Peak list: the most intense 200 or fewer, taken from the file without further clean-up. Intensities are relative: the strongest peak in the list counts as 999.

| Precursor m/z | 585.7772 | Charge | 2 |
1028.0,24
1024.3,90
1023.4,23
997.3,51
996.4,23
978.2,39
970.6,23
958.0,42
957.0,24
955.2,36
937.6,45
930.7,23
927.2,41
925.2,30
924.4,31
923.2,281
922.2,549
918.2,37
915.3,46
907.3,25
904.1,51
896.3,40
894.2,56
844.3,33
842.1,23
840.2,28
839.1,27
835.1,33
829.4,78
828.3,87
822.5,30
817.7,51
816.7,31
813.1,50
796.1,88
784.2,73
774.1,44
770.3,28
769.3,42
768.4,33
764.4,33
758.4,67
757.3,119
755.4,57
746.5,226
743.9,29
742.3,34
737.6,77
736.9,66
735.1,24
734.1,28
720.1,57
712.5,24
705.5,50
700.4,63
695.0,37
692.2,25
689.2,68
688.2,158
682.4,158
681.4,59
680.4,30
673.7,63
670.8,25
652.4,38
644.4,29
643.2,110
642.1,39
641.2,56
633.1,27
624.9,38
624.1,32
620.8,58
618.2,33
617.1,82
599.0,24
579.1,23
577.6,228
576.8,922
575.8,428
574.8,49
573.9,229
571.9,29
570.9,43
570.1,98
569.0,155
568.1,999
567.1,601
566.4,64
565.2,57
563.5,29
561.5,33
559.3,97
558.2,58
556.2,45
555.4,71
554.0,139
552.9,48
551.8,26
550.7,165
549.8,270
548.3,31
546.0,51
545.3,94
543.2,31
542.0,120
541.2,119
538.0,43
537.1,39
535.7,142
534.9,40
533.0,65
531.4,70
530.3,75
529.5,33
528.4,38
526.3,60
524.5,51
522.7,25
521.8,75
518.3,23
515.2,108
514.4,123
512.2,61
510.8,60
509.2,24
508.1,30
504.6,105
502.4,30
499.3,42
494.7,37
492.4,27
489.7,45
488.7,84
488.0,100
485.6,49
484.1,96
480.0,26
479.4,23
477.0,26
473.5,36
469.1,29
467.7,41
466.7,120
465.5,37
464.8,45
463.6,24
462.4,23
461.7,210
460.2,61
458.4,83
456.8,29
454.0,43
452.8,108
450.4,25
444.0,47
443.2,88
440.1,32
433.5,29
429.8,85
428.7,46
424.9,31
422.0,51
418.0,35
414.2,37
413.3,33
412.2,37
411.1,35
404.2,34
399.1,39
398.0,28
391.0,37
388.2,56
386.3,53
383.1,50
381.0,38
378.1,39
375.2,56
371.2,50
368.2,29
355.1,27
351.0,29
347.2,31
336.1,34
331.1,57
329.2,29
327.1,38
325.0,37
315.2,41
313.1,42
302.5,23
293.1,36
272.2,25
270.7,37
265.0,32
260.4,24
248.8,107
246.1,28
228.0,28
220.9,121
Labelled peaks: y4+ 488.0, y5+ 617.1, y6+ 688.2, y8+ 922.2, y8++ 461.7, b2+ 248.8, b5+ 554.0, b7+ 796.1, b9+ 996.4, a2+ 220.9, p-H2O++ 576.8, y5+ M+1 618.2, y6+ M+1 689.2, y8+ M+1 923.2
Possible identities:
  TFSM(ox)AELEAR (0.90)
Mods: oxidation on M4 | Elemental formula: C49H79N13O18S | Theoretical neutral mass: 1169.5387 Da | Source protein: Clp R domain-containing protein (KP509_02G099200, A0A8T2VKI1) | Organism: Ceratopteris richardii | Residues the ladder does not order: T1-F2, S3-M4, E8-A9

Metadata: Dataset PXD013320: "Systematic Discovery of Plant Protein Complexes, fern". This one is from Ceratopteris richardii. Sample conditions: run type: fraction series; material: frond extract; extract: native extract, size exclusion chromatography. For digestion, trypsin was used. Instrument for these spectra: Orbitrap Fusion. The fragment scans are low resolution (about ±0.5 m/z).